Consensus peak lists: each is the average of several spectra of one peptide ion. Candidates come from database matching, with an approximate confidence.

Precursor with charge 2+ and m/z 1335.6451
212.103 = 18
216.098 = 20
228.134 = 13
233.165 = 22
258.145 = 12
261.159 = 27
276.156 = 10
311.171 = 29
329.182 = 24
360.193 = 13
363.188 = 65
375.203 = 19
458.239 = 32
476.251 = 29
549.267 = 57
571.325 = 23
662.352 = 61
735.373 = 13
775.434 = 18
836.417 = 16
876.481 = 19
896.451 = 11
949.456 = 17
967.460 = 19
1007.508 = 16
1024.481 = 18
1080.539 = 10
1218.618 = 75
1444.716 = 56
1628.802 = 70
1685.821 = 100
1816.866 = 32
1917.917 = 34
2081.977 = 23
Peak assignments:
276.156 y2 +EK
363.188 y3 +S
549.267 y4 +W
662.352 y5 +L
775.434 y6 +I
876.481 y7 +T
1218.618 y10 +PNM
1444.716 y12 +PE
1628.802 y14 +PS
1685.821 y15 +G
1816.866 y16 +M
1917.917 y17 +T
261.159 b2 +FL
258.145 y2-H2O
735.373 b6-H2O
836.417 b7-H2O
967.460 b8-H2O
1024.481 b9-H2O
233.165 a2
212.103 int(PN)
Candidates, best first:
  FLN[+0.9840]TLYTMGPSPEPNMTILWSEK | 0.99
Modified residues: deamidation on N3
Molecular formula: C122H184N26O37S2
Backbone bonds with an ion: 13 of 22
From protein: Formate acetyltransferase 1 (pflB, P09373)
Taxon: Escherichia coli
Residues the ladder does not order: F1-L2, N3-Y6, P10-S11, P12-E13, P14-M16, E22-K23

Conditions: organism=Escherichia coli. Fragmentation was done with HCD.